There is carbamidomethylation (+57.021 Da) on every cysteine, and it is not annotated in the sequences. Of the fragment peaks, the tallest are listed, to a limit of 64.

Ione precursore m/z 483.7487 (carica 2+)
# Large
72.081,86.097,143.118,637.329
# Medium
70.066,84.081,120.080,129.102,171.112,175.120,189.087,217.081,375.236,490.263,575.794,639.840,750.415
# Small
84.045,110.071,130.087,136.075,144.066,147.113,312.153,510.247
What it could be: {"DTLFDSLR": "99%"}
Mods: none; Chemical formula: C42H67N11O15; Theoretical neutral mass: 965.4818 Da; Matched intensity: 54%; Backbone bonds with an ion: 5 of 7; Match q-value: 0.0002; Taxon: Pseudomonas putida; Precursor neutral mass: 965.483 Da
Ions assigned: [(86.097, "Imm-L/I"), (120.080, "Imm-F"), (175.120, "y1"), (189.087, "a2"), (217.081, "b2"), (312.153, "b3-H2O"), (375.236, "y3"), (490.263, "y4"), (637.329, "y5"), (750.415, "y6")]

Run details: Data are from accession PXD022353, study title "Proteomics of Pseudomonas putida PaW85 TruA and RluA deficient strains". The sample was prepared from Pseudomonas putida KT2440. Experimental condition: strain: PaW85 (KT2440 isogenic); material: whole cells; genotype: truA deletion; medium: M9 glucose + casamino acids; time: mid-log phase. Enzymatic digestion was performed using trypsin. Run on LTQ Orbitrap XL.